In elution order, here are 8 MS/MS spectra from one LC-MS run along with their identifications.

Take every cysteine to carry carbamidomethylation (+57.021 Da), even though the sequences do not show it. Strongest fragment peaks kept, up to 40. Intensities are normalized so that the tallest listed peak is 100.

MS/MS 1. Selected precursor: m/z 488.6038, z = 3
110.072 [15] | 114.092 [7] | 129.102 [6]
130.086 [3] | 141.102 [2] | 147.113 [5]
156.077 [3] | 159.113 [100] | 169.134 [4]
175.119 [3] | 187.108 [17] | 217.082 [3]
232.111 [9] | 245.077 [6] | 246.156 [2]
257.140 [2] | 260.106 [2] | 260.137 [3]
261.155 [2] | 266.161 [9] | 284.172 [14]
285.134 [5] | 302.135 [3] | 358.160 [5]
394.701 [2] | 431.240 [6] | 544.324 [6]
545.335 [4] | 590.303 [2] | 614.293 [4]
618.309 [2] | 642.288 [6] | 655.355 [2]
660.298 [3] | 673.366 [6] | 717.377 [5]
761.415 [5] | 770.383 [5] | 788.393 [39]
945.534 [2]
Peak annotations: y1 at 147.113 | y8 at 761.415 | y10 at 945.534 | b4(2+) at 260.137 | b5 at 590.303 | y1-H2O at 129.102 | y1-NH3 at 130.086 | y2-NH3 at 187.108
ID: RKM[+15.9949]SALINAASTGK
P(correct): 0.90
Formula: C60H110N20O20S
Protein: Coiled-coil domain containing 191 (ccdc191, A0A8C4ELG1)
Taxon: Dicentrarchus labrax

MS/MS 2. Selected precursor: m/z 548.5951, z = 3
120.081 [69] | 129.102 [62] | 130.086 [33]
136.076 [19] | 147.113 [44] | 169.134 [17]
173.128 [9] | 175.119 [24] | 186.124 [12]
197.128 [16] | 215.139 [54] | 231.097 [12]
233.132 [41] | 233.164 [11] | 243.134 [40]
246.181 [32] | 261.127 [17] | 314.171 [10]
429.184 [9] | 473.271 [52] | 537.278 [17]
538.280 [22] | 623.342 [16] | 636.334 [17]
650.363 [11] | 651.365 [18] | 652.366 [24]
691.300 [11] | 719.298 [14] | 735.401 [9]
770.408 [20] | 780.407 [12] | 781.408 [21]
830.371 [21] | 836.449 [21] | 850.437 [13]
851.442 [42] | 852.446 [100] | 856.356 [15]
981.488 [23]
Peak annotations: y1 at 147.113 | y2 at 246.181 | y5 at 623.342 | y6 at 770.408 | y1-H2O at 129.102 | y1-NH3 at 130.086 | b7-H2O at 719.298 | b8-H2O at 856.356 | b12-NH3(2+) at 691.300 | imm. F at 120.081 | imm. Y at 136.076
ID: EGGKDSYHFFTEVK
P(correct): 0.90
Formula: C75H106N18O24
Protein: 2-aminomuconic semialdehyde dehydrogenase (aldh8a1, A0A8C4E694)
Taxon: Dicentrarchus labrax

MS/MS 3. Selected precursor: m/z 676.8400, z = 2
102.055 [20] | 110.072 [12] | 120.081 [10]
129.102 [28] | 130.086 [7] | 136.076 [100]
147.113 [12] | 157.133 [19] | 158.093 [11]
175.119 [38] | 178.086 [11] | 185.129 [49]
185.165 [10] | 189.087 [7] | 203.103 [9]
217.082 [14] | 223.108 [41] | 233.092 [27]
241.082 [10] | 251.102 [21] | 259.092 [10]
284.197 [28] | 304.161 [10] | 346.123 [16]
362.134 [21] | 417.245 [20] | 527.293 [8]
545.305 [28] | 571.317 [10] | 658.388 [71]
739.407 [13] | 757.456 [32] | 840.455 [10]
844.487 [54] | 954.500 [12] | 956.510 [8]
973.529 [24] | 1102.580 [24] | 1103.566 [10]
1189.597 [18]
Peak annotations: y1 at 175.119 | y2 at 304.161 | y3 at 417.245 | y4 at 545.305 | y5 at 658.388 | y6 at 757.456 | y7 at 844.487 | y8 at 973.529 | y9 at 1102.580 | y10 at 1189.597 | b2 at 251.102 | y1-NH3 at 158.093 | y4-H2O at 527.293 | y8-NH3 at 956.510 | b2-H2O at 233.092 | b3-H2O at 362.134 | a2 at 223.108 | internal SE-CO at 189.087 | internal SE at 217.082 | internal EE-H2O at 241.082 | internal EE at 259.092 | internal SEE at 346.123 | imm. E at 102.055 | imm. Y at 136.076
ID: YSEESVLQLER
P(correct): 0.99
Formula: C58H93N15O22
Protein: Ecotropic viral integration site 5 (evi5b, A0A8C4GFT8)
Taxon: Dicentrarchus labrax
Likely co-fragmented peptide: AIVINTPNNPLGK [z=2] - y1 at 147.113 | b2 at 185.129 | b3 at 284.197 | y7 at 739.407 | y8 at 840.455 | y9 at 954.500

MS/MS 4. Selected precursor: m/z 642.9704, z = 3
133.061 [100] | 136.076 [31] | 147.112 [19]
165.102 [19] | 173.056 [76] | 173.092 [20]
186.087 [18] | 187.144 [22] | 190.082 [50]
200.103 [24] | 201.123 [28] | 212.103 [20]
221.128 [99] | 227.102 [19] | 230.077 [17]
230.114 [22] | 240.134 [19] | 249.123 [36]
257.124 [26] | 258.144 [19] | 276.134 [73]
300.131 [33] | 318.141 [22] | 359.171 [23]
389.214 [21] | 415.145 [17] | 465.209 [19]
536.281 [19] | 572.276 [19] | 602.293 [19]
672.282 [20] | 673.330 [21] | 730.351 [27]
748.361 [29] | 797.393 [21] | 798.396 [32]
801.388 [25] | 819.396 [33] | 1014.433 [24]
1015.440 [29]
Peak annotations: y1 at 133.061 | y2 at 190.082 | y3 at 318.141 | y4 at 465.209 | b2 at 249.123 | b8 at 748.361 | b9 at 819.396 | y2-NH3 at 173.056 | y3-H2O at 300.131 | b3-H2O at 359.171 | b6-H2O at 602.293 | b7-H2O at 673.330 | b8-H2O at 730.351 | b9-H2O at 801.388 | a2 at 221.128 | internal TA at 173.092 | internal QG at 186.087 | internal AQ at 200.103 | internal QT-H2O at 212.103 | internal QT at 230.114 | internal AQG at 257.124 | internal FQ at 276.134
ID: TFQTAAAGAASSAAQGAFQGN
P(correct): 0.90
Formula: C81H123N25O30
Protein: Secretory carrier-associated membrane protein (scamp2, A0A8P4KCK7)
Taxon: Dicentrarchus labrax
Likely co-fragmented peptide: KEPSDDLNDLNFFNQK [z=3] - y1 at 147.112 | b2 at 258.144 | y3 at 389.214 | y4 at 536.281 | b6 at 672.282 | y6 at 797.393 | b9 at 1014.433

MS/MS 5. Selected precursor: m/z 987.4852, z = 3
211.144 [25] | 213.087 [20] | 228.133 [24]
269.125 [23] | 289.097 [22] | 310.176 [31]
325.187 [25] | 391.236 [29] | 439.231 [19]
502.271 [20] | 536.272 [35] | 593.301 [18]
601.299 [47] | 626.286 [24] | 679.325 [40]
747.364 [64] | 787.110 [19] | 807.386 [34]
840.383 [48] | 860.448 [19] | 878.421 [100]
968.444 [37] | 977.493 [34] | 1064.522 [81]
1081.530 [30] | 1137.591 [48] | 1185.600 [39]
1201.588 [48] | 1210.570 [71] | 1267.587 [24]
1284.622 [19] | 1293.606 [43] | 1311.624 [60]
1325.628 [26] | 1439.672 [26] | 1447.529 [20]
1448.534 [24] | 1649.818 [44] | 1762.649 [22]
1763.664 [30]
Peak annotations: y3 at 391.236 | y5 at 679.325 | y6 at 807.386 | y7 at 878.421 | y8 at 977.493 | y9 at 1064.522 | y11 at 1325.628 | y12 at 1439.672 | y14 at 1649.818 | b5 at 626.286 | b7 at 840.383 | b8 at 968.444 | b9 at 1081.530 | b10 at 1210.570 | b11 at 1311.624 | y4-NH3 at 502.271 | b2-NH3 at 269.125 | b11-H2O at 1293.606 | internal PL at 211.144 | internal LN at 228.133 | internal QC at 289.097 | internal PLN at 325.187 | internal PLNN at 439.231
ID: ERPQDVDQLETPLNNFSVAQCQLMK
P(correct): 0.90
Formula: C125H202N36O43S2
Protein: RAC-alpha serine/threonine-protein kinase (akt1, A0A8C4DB73)
Taxon: Dicentrarchus labrax

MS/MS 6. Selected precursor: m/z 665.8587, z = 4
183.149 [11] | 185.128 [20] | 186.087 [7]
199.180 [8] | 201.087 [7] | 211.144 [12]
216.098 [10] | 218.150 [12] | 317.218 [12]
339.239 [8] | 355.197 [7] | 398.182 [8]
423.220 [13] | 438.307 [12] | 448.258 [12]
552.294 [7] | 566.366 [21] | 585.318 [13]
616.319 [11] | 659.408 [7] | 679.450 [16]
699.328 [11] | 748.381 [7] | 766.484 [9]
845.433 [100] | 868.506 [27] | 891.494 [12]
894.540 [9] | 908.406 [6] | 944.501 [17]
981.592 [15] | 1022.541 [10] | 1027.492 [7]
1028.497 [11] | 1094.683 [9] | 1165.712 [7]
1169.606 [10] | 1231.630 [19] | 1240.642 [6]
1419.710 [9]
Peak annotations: y3 at 317.218 | y4 at 448.258 | y5 at 585.318 | y6 at 748.381 | y7 at 845.433 | y7(2+) at 423.220 | y8 at 944.501 | b2 at 185.128 | b4-H2O at 355.197 | internal PYH at 398.182 | internal PYHMGL at 699.328
ID: ALTSPLLILHAEDDNIVPYHMGLK
P(correct): 0.90
Formula: C121H194N30O35S

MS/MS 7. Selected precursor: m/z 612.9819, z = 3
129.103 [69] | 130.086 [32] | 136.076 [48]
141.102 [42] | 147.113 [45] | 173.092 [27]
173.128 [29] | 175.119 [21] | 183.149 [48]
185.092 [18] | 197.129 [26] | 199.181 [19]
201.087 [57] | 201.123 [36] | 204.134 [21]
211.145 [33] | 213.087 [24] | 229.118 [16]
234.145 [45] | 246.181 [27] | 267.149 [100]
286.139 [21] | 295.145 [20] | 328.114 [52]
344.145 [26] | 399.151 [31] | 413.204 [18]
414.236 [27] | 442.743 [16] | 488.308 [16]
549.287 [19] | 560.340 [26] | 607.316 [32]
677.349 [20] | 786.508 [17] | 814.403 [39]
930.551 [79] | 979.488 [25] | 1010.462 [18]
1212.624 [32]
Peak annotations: y1 at 147.113 | y2 at 234.145 | y5 at 549.287 | y6 at 677.349 | y7 at 814.403 | y11 at 1212.624 | b4 at 399.151 | y1-H2O at 129.103 | y1-NH3 at 130.086 | a2 at 141.102 | internal IGD at 286.139 | internal PDD at 328.114 | internal DDL at 344.145
ID: APDDLIGDILHQSDLSK
P(correct): 0.90
Formula: C79H129N21O29

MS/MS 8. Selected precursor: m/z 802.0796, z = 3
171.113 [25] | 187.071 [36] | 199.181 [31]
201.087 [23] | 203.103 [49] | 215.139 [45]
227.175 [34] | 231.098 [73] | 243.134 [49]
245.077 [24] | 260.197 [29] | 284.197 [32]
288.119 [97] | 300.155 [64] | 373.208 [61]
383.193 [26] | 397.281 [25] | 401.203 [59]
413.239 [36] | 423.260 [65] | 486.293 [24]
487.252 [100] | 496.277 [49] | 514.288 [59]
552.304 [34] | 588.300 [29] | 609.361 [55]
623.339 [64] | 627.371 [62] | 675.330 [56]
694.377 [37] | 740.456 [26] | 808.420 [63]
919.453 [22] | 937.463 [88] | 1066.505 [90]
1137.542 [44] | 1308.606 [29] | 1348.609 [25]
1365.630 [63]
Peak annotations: y2 at 260.197 | y3 at 423.260 | y4 at 552.304 | y5 at 623.339 | y6 at 694.377 | y7 at 808.420 | y8 at 937.463 | y9 at 1066.505 | y10 at 1137.542 | y12 at 1308.606 | y13 at 1365.630 | b2 at 231.098 | b3 at 288.119 | b4 at 401.203 | b5 at 514.288 | b6 at 627.371 | b7 at 740.456 | y8-H2O at 919.453 | y13-NH3 at 1348.609 | b4-H2O at 383.193 | b5-H2O at 496.277 | b6-H2O at 609.361 | a2 at 203.103 | a4 at 373.208 | a5 at 486.293 | internal GI at 171.113 | internal EG at 187.071 | internal II-CO at 199.181 | internal AE at 201.087 | internal EI-CO at 215.139 | internal II at 227.175 | internal EI at 243.134 | internal GII at 284.197 | internal EGI at 300.155 | internal GIIL at 397.281 | internal EGII at 413.239
ID: TEGIILIGEIGGNAEENAAEYLK
P(correct): 0.99
Formula: C105H170N26O38
Protein: Succinate--CoA ligase [ADP/GDP-forming] subunit alpha, mitochondrial (SUCLG1, A0A8C4IX68)
Taxon: Dicentrarchus labrax

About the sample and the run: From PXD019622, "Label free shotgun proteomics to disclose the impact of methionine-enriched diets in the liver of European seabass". The sample is from Dicentrarchus labrax. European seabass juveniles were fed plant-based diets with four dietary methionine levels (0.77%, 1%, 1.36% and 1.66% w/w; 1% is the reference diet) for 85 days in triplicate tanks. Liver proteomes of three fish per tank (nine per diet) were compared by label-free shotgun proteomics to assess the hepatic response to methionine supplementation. Sample conditions: material: liver; time: 85 days of feeding. The sample was digested using trypsin. Instrument = Q Exactive.